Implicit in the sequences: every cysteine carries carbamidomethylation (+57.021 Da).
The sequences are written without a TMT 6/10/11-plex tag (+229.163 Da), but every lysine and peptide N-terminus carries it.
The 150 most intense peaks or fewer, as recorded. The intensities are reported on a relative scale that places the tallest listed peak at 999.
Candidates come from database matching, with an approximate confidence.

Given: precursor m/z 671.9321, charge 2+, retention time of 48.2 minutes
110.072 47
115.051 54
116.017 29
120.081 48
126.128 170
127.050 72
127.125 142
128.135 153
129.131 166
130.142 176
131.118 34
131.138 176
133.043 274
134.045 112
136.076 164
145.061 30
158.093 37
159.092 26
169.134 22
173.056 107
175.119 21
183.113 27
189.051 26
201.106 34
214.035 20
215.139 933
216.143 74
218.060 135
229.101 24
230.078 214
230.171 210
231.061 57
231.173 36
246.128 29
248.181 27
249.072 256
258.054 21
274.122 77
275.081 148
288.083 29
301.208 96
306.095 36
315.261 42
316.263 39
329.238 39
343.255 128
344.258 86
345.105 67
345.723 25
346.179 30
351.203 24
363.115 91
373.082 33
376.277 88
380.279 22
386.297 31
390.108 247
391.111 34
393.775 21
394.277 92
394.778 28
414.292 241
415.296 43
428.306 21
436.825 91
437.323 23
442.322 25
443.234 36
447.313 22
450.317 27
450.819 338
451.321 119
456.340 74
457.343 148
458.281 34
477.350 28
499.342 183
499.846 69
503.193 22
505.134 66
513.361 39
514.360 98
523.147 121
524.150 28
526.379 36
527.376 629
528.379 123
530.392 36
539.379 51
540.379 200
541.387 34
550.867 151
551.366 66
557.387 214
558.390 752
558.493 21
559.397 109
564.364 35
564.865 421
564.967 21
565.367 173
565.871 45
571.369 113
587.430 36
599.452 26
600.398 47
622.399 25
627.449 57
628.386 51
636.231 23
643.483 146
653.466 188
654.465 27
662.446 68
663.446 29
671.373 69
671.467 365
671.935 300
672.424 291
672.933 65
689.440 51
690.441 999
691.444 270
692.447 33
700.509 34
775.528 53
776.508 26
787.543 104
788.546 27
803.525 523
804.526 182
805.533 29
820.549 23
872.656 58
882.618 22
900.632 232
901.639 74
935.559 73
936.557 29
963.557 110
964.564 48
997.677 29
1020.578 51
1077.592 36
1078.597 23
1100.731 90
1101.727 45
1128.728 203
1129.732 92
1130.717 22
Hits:
1. KLSLPMPV	very strong
Modifications: only the fixed ones
Calculated mass: 1341.8460 Da
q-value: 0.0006
Precursor neutral mass: 1341.850 Da
Peaks accounted for: 215.139 is y2 +PV | 346.179 is y3 +M | 443.234 is y4 +P | 587.430 is b1 +K | 700.509 is b2 +L | 787.543 is b3 +S | 900.632 is b4 +L | 450.819 is b4++ | 997.677 is b5 +P | 499.342 is b5++ | 1128.728 is b6 +M | 564.865 is b6++ | 882.618 is b4-H2O | 1100.731 is a6 | 671.935 is precursor++ | 230.171 is tag ion | 126.128 is reporter | 127.125 is reporter | 128.135 is reporter | 129.131 is reporter | 130.142 is reporter | 131.138 is reporter | 216.143 is y2 isotope | 231.173 is tag ion isotope | 451.321 is b4++ isotope | 499.846 is b5++ isotope | 565.367 is b6++ isotope | 565.871 is b6++ 2nd isotope | 788.546 is b3 isotope | 901.639 is b4 isotope | 1101.727 is a6 isotope | 1129.732 is b6 isotope

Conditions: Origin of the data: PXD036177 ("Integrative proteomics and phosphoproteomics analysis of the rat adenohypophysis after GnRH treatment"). The sample derives from Rattus norvegicus. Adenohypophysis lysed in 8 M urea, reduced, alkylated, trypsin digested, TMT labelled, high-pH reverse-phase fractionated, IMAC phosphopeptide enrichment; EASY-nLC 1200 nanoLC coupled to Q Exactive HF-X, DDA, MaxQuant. Sample details: material: adenohypophysis; multiplexed conditions: negative control and GnRH (gonadorelin) treated. enzyme=trypsin. Precursors were fragmented using HCD.